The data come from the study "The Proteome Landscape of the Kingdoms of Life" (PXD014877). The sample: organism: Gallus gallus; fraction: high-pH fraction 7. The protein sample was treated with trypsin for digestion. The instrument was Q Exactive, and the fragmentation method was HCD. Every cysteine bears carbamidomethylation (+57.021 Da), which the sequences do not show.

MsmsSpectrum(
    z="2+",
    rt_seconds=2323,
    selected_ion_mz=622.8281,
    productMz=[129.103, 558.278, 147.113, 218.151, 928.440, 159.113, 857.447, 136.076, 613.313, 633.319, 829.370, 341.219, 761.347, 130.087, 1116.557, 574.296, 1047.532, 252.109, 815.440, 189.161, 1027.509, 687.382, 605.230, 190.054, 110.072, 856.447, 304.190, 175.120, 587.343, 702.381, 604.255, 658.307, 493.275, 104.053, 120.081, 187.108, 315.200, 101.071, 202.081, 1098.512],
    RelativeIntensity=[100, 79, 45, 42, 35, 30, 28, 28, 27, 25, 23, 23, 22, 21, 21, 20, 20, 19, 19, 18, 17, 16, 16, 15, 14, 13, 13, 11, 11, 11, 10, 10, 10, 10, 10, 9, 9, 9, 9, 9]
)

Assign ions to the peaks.
y1 = 147.113, y2 = 218.151, y7 = 702.381, y11 = 1116.557, b6 = 658.307, b8 = 829.370, b9 = 928.440, b10 = 1027.509, y1-H2O = 129.103, y1-NH3 = 130.087

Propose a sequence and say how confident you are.
1. KGEEVDGNVVAK (0.99)

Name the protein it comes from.
Poly [ADP-ribose] polymerase 1 (PARP1, P26446, Gallus gallus), residues 209 to 220.